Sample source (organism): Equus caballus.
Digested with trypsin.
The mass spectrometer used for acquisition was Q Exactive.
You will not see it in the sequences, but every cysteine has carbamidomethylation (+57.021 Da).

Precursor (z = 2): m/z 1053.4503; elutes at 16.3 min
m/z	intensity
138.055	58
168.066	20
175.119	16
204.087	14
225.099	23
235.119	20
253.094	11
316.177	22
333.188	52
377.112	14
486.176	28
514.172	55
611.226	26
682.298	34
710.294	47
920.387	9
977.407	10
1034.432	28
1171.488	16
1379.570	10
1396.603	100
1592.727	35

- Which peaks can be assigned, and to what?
    175.119 y1
  225.099 DH-CO internal
  235.119 HP internal
  253.094 DH internal
  333.188 y3
  377.112 b3
  486.176 a4
  514.172 b4
  611.226 b5
  682.298 a6
  710.294 b6
  920.387 y9
  977.407 y10
  1034.432 y11
  1171.488 y12
  1379.570 y14-NH3
  1396.603 y14
  1592.727 y16

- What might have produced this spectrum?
  TCDHPVPQHGGPSCAGDASR (99%)

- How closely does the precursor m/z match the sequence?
  The theoretical value, m/z 1053.4474, yields a relative error of +2.7 ppm.

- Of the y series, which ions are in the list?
  y1, y3, y9, y10, y11, y12, y14 and y16.

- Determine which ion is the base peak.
  The signal at m/z 1396.603 is annotated y14: the last 14 residues (PQHGGPSCAGDASR), charge 1+.

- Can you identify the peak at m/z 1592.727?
  The identity of the m/z 1592.727 peak is y16: the last 16 residues (PVPQHGGPSCAGDASR), charge 1+.